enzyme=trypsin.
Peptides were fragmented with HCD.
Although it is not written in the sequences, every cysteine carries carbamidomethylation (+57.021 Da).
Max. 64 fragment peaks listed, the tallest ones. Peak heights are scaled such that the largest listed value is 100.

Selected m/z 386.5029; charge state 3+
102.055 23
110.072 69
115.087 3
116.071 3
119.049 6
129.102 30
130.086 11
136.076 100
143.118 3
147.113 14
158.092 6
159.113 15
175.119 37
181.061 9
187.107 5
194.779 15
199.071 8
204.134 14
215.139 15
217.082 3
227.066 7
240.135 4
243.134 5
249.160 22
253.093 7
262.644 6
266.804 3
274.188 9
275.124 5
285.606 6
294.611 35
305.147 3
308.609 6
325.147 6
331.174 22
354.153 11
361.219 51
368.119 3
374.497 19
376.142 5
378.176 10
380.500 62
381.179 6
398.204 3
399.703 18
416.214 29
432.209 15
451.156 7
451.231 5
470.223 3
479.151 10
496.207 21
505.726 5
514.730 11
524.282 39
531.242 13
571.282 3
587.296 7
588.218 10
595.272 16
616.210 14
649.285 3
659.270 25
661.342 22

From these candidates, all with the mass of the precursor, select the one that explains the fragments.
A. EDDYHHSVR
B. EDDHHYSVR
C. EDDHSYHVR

B: EDDHHYSVR.

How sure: 99%
Identified fragments:
* 102.055 = a_1
* 110.072 = imm(H)
* 136.076 = imm(Y)
* 158.092 = y_1-17
* 159.113 = SV-28 internal
* 175.119 = y_1
* 187.107 = SV internal
* 217.082 = a_2
* 227.066 = b_2-18
* 253.093 = DH internal
* 262.644 = y_4^2+
* 266.804 = y_6^3+
* 274.188 = y_2
* 275.124 = HH internal
* 305.147 = y_7^3+
* 308.609 = b_5-18^2+
* 331.174 = y_5^2+
* 361.219 = y_3
* 368.119 = DDH internal
* 380.500 = precursor-18^3+
* 399.703 = y_6^2+
* 479.151 = b_4-18
* 505.726 = y_8-18^2+
* 514.730 = y_8^2+
* 524.282 = y_4
* 616.210 = b_5-18
* 661.342 = y_5